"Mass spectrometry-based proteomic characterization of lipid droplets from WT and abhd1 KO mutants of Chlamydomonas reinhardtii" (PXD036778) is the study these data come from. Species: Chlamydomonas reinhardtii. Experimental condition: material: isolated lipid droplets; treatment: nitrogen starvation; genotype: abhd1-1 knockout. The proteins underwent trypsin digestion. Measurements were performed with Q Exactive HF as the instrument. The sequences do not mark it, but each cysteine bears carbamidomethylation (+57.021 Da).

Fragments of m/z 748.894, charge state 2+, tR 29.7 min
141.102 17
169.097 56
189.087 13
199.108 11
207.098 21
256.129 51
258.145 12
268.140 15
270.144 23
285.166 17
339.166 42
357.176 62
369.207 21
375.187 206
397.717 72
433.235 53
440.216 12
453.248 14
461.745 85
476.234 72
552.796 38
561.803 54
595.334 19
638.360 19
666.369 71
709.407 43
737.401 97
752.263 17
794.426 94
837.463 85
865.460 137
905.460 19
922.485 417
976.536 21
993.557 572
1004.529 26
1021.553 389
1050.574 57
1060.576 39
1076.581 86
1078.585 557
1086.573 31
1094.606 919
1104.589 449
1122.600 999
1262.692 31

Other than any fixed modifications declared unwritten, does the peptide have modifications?
None to report.

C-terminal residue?
The residue is threonine (T).

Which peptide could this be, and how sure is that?
QRPAAAAAGAGVTPAST
Confidence: 99%

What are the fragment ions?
{"141.102": "PA-28 internal", "169.097": "PA internal", "189.087": "y2-18", "199.108": "TP internal", "207.098": "y2", "256.129": "PAS internal", "258.145": "GVT internal", "268.140": "b2-17", "270.144": "TPA internal", "285.166": "b2", "357.176": "y4-18", "369.207": "b8^2+", "375.187": "y4", "397.717": "b9^2+", "433.235": "b10^2+", "453.248": "PAAAAA internal", "461.745": "b11^2+", "476.234": "y5", "552.796": "b13-18^2+", "561.803": "b13^2+", "595.334": "b6", "666.369": "b7", "709.407": "a8", "737.401": "b8", "794.426": "b9", "837.463": "a10", "865.460": "b10", "905.460": "b11-17", "922.485": "b11", "993.557": "a12", "1004.529": "b12-17", "1021.553": "b12", "1094.606": "a13", "1104.589": "b13-18", "1122.600": "b13"}